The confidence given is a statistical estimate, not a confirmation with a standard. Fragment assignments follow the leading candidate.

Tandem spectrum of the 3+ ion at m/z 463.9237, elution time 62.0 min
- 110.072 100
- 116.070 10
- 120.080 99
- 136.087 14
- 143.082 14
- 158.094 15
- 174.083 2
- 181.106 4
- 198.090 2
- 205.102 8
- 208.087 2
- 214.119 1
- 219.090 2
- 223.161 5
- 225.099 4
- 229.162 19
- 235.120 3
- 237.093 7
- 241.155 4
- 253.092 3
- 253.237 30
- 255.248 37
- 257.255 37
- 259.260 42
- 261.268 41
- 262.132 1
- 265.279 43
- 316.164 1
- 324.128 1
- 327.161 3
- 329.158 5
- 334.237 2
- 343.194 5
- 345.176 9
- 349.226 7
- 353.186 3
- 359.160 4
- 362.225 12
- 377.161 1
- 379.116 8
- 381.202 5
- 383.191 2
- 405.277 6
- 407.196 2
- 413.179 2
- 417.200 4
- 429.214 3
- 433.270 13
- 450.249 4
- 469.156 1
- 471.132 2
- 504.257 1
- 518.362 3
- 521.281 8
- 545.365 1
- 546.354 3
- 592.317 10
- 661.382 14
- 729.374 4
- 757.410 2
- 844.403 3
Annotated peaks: y(5) 521.281; y(6) 592.317; y(7) 729.374; y(8) 844.403; b(2) 433.270; b(3) 546.354; b(4) 661.382; y(1)-NH3 158.094; y(5)-NH3 504.257; a(1) 334.237; a(2) 405.277; a(3) 518.362; internal AA 143.082; internal AAA 214.119; internal DH-CO 225.099; internal DH 253.092; internal DHA 324.128; H immonium 110.072; F immonium 120.080
Likeliest peptide: (+304.21)-GAIDHAAAFGR
P(correct): 0.99
Calculated monoisotopic mass: 1388.7485 Da
Intensity explained: 43%
Backbone bonds with an ion: 5 of 10
Protein: Glyoxalase domain-containing protein 4 (Glod4, G3HTG9)
Residues: 191-201
Protein's organism: Cricetulus griseus
Precursor neutral mass: 1388.749 Da

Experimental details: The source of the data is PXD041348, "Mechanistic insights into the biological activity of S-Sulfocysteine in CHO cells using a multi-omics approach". This one is from Cricetulus griseus. Sample conditions: run type: fraction series; strain: CHO-K1 GS; material: cells; extract: tryptic peptides, high pH reversed-phase fraction; fraction: fraction 3. Cleaved with trypsin. Acquisition was done on timsTOF Pro.